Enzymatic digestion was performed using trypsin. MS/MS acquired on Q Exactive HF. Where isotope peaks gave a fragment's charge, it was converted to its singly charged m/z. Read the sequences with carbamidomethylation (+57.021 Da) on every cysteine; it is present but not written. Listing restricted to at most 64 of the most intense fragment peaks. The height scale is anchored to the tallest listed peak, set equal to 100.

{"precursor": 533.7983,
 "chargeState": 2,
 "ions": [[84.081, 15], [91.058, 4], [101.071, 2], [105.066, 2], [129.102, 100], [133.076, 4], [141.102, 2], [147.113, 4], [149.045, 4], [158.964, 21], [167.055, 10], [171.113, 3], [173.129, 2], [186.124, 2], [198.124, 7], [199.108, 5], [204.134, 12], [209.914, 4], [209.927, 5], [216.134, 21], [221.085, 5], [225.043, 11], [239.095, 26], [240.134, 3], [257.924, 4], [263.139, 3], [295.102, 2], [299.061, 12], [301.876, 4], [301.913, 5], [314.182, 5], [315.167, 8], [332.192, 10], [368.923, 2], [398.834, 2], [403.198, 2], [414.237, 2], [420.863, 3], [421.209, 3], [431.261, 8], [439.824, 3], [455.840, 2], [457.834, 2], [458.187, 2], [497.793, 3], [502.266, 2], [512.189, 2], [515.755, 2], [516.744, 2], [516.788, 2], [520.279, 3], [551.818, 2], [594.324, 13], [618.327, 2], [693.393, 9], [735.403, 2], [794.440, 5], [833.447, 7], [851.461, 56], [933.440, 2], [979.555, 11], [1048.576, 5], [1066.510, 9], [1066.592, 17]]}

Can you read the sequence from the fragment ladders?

Precursor record: m/z 533.7983 | charge 2+ | neutral mass 1065.582 Da.

y ladder, read from the C-terminal end, beginning with water plus a proton (19.018):
y1 147.113: +128.095 = K
y2 204.134: +57.021 = G
y3 332.192: +128.058 = Q
y4 431.261: +99.069 = V
y5 594.324: +163.063 = Y
y6 693.393: +99.069 = V
y7 794.440: +101.047 = T
y8 851.461: +57.021 = G
y9 979.555: +128.094 = K
From the end of the y ladder to the whole peptide (MH+): 87.03 = S

b ladder from the N-terminus, baseline proton = 1.007:
b2 216.134: +215.127 = a gap consistent with K + S
b ion 735.403: +519.269 = an unassigned stretch
Final b -> MH+ less water: 313.18 = an unassigned stretch

The sequence assigned to this spectrum is SKGTVYVQGK, and its computed mass is 1065.582 Da.

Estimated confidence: 99%
Peak annotations: immonium K-NH3 at 84.081 | immonium Q at 101.071 | y1-H2O at 129.102 | y1 at 147.113 | y2-H2O at 186.124 | b2-H2O at 198.124 | b2-NH3 at 199.108 | y2 at 204.134 | b2 at 216.134 | y3-H2O at 314.182 | y3-NH3 at 315.167 | y3 at 332.192 | y4-NH3 at 414.237 | int(GTVY) at 421.209 | y4 at 431.261 | y5 at 594.324 | b6-H2O at 618.327 | y6 at 693.393 | b7 at 735.403 | y7 at 794.440 | y8-H2O at 833.447 | y8 at 851.461 | y9 at 979.555 | prec at 1066.592